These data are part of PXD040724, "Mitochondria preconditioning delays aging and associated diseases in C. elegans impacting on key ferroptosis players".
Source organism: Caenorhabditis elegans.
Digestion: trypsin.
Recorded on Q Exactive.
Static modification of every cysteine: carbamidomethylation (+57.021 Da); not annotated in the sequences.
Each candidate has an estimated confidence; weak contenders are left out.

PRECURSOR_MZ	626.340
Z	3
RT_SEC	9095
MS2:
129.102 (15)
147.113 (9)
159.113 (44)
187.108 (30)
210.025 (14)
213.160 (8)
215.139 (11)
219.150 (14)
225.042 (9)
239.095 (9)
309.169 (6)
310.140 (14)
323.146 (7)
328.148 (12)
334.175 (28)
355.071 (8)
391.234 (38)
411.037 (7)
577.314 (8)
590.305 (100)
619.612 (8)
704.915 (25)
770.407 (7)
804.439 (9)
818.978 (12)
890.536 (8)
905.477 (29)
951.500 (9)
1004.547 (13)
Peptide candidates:
#1 SVFVPETIVTTLPNGFR (90%)
Modifications: none
Chemical formula: C87H137N21O25
Explained intensity: 58%
Species: Caenorhabditis elegans
Neutral mass: 1875.998 Da
Order not fixed by the main ion series: S1-V2, V4-I8, T11-L12, P13-R17
Peak assignments:
y5 590.31
y7 804.44
y8 905.48
y9 1004.55
b2 187.11
b3 334.18
a2 159.11
IV internal 213.16
TI internal 215.14
PET-H2O internal 310.14
PET internal 328.15